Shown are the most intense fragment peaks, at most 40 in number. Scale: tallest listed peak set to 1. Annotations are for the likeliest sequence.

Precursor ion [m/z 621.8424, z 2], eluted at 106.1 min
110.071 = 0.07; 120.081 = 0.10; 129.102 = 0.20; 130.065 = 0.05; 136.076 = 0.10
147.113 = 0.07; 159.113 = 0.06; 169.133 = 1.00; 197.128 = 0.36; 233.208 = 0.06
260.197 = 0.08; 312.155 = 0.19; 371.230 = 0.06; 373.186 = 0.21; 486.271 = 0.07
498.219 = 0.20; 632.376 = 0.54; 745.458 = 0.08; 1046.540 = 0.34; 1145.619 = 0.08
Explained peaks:
147.11 y1 +K
260.20 y2 +L
632.38 y5 +PFQ
745.46 y6 +I
1145.62 y10
197.13 b2 +PV
312.16 b3 +D
498.22 b5 +AD
129.10 y1-H2O
371.23 y3-NH3
169.13 a2
373.19 internal PFQ
486.27 internal IPFQ
120.08 imm(F)
Candidate sequences:
1. PVDADIPFQLK (confidence 0.99)
Mods: none | Molecular formula: C58H91N13O17 | Calculated mass: 1241.6656 Da | Precursor error: +3.7 ppm | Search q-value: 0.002 | Residues the ladder does not order: A4-D5, P7-Q9

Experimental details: The peptides come from proteins digested with trypsin. Measured on Q Exactive HF (HCD).